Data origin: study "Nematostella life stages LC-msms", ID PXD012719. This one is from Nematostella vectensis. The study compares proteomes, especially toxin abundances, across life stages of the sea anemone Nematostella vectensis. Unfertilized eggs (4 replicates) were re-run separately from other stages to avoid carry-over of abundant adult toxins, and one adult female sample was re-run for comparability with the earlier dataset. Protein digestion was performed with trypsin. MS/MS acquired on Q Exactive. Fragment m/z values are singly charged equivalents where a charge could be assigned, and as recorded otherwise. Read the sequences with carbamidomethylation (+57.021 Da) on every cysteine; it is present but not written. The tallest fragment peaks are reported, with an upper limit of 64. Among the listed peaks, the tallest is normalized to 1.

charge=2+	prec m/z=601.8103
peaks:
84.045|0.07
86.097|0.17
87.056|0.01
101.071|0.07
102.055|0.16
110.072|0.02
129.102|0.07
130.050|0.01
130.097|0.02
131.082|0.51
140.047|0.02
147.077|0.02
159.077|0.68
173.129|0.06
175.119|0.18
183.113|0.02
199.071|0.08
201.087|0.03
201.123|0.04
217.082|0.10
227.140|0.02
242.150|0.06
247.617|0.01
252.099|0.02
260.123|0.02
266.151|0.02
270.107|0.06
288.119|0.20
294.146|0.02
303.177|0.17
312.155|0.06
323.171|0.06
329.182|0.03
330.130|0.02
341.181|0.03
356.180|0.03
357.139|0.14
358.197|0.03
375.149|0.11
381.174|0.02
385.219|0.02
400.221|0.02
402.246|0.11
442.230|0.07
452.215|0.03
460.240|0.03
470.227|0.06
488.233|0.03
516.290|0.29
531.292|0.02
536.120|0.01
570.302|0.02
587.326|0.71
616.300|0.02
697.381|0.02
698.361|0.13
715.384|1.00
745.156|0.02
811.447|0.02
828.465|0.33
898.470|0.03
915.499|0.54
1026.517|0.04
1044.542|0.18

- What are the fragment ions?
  {"175.119": "y1 +R", "303.177": "y2 +Q", "402.246": "y3 +V", "516.290": "y4 +N", "587.326": "y5 +A", "715.384": "y6 +Q", "358.197": "y6^2", "828.465": "y7 +L", "915.499": "y8 +S", "1044.542": "y9 +E", "159.077": "b2 +SA", "288.119": "b3 +E", "375.149": "b4 +S", "488.233": "b5 +L", "616.300": "b6 +Q", "385.219": "y3-NH3", "570.302": "y5-NH3", "698.361": "y6-NH3", "811.447": "y7-NH3", "898.470": "y8-NH3", "270.107": "b3-H2O", "357.139": "b4-H2O", "470.227": "b5-H2O", "131.082": "a2", "260.123": "a3", "460.240": "a5", "173.129": "internal SL-CO", "183.113": "internal SL-H2O", "199.071": "internal ES-H2O", "201.087": "internal AE", "201.123": "internal SL", "217.082": "internal ES", "242.150": "internal LQ", "329.182": "internal SLQ", "400.221": "internal SLQA", "84.045": "immonium E-H2O", "86.097": "immonium L/I", "87.056": "immonium N", "101.071": "immonium Q", "102.055": "immonium E"}

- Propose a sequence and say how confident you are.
  SAESLQANVQR, probability 0.99

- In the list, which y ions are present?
  y1, y2, y3, y4, y5, y6, y7, y8 and y9.

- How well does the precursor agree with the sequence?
  The calculated m/z is 601.8098, so the error is +0.8 ppm.

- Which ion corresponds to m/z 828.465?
  That's y7 at m/z 828.465, in other words the last 7 residues (LQANVQR), charge 1+.